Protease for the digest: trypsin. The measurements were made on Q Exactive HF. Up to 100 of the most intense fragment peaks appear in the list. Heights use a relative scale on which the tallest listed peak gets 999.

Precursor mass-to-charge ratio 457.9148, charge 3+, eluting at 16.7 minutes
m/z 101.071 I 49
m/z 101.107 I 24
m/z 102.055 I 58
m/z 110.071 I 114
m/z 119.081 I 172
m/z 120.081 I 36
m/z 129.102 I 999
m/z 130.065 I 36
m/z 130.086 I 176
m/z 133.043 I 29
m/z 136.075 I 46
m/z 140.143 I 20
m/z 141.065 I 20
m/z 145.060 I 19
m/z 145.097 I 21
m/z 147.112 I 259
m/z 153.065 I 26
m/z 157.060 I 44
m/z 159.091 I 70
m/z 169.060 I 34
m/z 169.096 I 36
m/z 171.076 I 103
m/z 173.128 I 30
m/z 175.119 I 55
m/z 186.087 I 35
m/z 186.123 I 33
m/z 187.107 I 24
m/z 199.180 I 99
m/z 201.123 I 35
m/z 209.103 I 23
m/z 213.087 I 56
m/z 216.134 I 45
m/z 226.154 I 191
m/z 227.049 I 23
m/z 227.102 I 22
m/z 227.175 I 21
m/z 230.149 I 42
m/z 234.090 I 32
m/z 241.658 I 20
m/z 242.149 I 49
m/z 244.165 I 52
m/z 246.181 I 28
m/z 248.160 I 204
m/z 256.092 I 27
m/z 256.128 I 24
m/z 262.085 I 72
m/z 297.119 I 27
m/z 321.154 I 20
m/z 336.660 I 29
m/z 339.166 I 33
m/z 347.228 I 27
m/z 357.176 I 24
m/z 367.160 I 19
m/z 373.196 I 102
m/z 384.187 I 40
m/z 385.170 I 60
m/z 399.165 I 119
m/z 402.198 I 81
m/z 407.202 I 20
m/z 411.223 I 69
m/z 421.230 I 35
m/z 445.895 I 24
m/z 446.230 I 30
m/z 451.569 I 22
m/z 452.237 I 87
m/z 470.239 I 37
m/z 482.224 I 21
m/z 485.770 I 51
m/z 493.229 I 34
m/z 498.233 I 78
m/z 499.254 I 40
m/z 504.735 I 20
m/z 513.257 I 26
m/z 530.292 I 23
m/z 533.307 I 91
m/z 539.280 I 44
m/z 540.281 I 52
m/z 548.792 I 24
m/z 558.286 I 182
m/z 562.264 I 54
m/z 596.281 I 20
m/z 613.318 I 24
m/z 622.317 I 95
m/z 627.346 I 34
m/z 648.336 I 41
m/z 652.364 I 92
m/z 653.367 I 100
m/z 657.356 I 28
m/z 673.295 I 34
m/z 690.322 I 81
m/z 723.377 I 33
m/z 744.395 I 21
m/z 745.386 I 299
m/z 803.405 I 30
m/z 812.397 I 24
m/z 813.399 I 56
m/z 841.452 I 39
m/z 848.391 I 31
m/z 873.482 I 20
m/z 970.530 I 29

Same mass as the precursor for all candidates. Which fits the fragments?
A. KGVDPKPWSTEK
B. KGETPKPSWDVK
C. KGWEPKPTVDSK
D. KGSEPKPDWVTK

Candidate D. Matched ions (b and y): 5 for A, 6 for B, 4 for C and 17 for D.

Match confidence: 0.99
Assigned peaks:
- y1+, 147.112
- y2+, 248.160
- y3+, 347.228
- y4+, 533.307
- y5+, 648.336
- y6+, 745.386
- y6++, 373.196
- y7+, 873.482
- y8+, 970.530
- y8++, 485.770
- y11++, 622.317
- b2+, 186.123
- b4+, 402.198
- b5+, 499.254
- b6+, 627.346
- b9++, 513.257
- b11++, 613.318
- y1-H2O+, 129.102
- y1-NH3+, 130.086
- y2-H2O+, 230.149
- b2-NH3+, 169.096
- b3-NH3+, 256.128
- b4-H2O+, 384.187
- b4-NH3+, 385.170
- b5-NH3+, 482.224
- a1+, 101.107
- prec-NH3+++, 452.237
- internal PDW, 399.165
- internal PDWV, 498.233
- internal PKPDWV, 723.377
- Imm-E, 102.055
- Imm-W, 159.091